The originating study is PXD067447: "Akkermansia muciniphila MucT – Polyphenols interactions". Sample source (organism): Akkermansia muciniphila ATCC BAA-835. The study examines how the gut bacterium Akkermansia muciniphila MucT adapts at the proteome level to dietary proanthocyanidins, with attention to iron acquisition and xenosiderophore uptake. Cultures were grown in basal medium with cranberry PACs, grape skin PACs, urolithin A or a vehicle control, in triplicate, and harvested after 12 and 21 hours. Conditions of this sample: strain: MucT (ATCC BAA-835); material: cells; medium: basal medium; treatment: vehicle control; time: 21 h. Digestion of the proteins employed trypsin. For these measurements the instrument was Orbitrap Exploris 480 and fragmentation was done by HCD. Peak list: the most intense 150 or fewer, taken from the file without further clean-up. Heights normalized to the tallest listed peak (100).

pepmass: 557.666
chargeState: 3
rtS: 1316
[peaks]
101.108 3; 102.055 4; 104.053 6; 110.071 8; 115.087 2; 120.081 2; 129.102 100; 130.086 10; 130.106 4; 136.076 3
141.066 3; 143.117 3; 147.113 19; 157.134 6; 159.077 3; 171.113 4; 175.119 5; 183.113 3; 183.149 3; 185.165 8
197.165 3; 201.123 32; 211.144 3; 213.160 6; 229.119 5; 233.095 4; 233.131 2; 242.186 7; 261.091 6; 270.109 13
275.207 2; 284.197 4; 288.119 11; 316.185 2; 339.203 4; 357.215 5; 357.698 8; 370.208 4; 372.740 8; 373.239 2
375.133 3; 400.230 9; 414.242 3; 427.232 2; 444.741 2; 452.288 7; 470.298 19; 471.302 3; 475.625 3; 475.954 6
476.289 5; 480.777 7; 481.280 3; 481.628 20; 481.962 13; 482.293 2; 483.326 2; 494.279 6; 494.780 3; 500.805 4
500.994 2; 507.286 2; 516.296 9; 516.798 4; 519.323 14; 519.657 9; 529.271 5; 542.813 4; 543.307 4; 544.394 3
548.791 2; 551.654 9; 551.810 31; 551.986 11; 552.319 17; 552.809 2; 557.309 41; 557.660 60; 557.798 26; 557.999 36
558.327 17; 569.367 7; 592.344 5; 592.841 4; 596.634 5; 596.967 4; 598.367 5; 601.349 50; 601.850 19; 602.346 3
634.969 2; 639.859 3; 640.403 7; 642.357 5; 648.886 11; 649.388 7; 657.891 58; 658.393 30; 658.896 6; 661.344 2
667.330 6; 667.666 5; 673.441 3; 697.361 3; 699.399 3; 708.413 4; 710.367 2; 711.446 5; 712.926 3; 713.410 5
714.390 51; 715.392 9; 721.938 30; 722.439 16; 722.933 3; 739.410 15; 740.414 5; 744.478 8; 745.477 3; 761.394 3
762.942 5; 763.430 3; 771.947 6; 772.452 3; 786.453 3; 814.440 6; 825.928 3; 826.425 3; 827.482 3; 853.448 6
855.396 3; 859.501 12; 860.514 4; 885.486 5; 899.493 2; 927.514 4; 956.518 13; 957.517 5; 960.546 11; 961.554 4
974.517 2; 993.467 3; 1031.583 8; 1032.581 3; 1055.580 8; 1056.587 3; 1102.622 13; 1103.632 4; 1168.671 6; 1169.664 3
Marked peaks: 129.102 y1-18, 657.891 y12^2+, 601.349 y11^2+, 201.123 a2, 551.810 y10^2+, 658.393 y12^2+ isotope, 721.938 y13^2+, 481.628 y13^3+, 601.850 y11^2+ isotope, 470.298 b4, 147.113 y1, 552.319 precursor-17^3+ isotope, 722.439 y13^2+ isotope, 519.323 y14^3+, 270.109 internal ATD-18, 1102.622 y10, 481.962 y13^3+ isotope, 859.501 y7, 960.546 y8, 551.986 precursor-17^3+, 648.886 y12-18^2+, 288.119 internal ATD, 130.086 y1-17, 516.296 y9^2+, 519.657 y14^3+ isotope, 1031.583 y9, 372.740 y6^2+, 744.478 y6, 185.165 internal LV-28, 640.403 b6, 649.388 y12-18^2+ isotope, 569.367 b5, 452.288 b4-18, 480.777 y8^2+, 242.186 internal LK, 658.896 y12^2+ 2nd isotope, 213.160 internal LV, 229.119 b2, 592.344 y11-18^2+, 642.357 b12^2+, 711.446 b7, 762.942 b14^2+, 357.215 b3, 1103.632 y10 isotope, 171.113 internal VA, 542.813 y10-18^2+, 130.106 y1-18 isotope, 927.514 b9, 339.203 b3-18, 102.055 E immonium, 516.798 y9^2+ isotope, 961.554 y8 isotope, 543.307 y10-17^2+, 592.841 y11-18^2+ isotope, 284.197 internal LVA, 544.394 y4, 673.441 y5, 712.926 y13-18^2+, 471.302 b4 isotope, 143.117 internal VA-28, 481.280 y8^2+ isotope, 745.477 y6 isotope, 1032.581 y9 isotope, 101.108 K immonium, 482.293 y13^3+ 2nd isotope, 373.239 y6^2+ isotope, 275.207 y2, 507.286 y9-18^2+
Call: DLKLVAATDAERLKK
Assignment confidence: firm
Theoretical neutral mass: 1669.9727 Da
Share of listed intensity explained: 58%
Protein match: Uncharacterized protein (Amuc_1473, B2UL22)
Protein positions: 300-314
Species: Akkermansia muciniphila
Observed mass: 1669.976 Da